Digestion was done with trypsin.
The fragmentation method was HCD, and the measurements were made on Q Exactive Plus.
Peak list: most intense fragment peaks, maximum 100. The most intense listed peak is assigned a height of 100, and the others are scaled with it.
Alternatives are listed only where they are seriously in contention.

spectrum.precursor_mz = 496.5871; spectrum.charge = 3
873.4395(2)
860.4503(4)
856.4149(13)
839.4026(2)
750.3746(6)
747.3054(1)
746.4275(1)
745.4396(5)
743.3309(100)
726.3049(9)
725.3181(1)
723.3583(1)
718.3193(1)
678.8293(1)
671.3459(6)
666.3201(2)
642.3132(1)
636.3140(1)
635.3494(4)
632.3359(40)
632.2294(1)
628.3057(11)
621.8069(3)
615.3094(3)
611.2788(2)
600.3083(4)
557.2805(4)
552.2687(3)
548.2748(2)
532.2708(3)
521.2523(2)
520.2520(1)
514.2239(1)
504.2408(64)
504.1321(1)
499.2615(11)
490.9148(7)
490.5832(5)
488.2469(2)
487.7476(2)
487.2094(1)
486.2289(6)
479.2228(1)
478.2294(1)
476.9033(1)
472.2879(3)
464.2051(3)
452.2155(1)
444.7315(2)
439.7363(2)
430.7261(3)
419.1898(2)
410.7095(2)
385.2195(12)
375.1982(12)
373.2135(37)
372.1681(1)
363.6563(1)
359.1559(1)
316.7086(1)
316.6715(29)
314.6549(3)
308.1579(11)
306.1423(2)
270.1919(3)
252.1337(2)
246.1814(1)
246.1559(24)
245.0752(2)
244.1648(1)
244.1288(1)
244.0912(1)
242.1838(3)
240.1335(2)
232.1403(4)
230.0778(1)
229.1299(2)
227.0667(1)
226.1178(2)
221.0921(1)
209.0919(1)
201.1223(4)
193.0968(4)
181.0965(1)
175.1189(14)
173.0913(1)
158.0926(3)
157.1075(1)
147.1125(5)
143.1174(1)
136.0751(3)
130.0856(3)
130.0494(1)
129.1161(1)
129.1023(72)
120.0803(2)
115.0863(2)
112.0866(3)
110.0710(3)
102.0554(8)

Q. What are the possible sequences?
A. RLDNEDIKEEAR (99%)

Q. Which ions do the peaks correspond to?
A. imm(E) (102.0554), imm(R-NH3) (112.0866), y1-H2O (157.1075), y1-NH3 (158.0926), y1 (175.1189), internal ED-H2O (227.0667), y2-NH3 (229.1299), internal DN (230.0778), internal IK (242.1838), internal NE (244.0912), internal ED (245.0752), y2 (246.1559), b2 (270.1919), b5-NH3++ (306.1423), y5-NH3++ (308.1579), b5++ (314.6549), y5++ (316.6715), b6-NH3++ (363.6563), b6++ (372.1681), y6++ (373.2135), y3 (375.1982), b3 (385.2195), y7++ (430.7261), y4-H2O (486.2289), y4-NH3 (487.2094), parent-H2O+++ (490.5832), parent-NH3+++ (490.9148), b4 (499.2615), y4 (504.2408), b9-H2O++ (548.2748), y9++ (552.2687), b9++ (557.2805), a5 (600.3083), b5-NH3 (611.2788), y5-NH3 (615.3094), b10++ (621.8069), b5 (628.3057), y5 (632.3359), y11++ (666.3201), b6-H2O (725.3181), b6-NH3 (726.3049), b6 (743.3309), b7 (856.4149), y7 (860.4503)
Further peaks fit a co-eluting peptide: DKDYPLSR [z=2] - b2 (244.1288), b3 (359.1559), y4 (472.2879), y5 (635.3494), y6 (750.3746)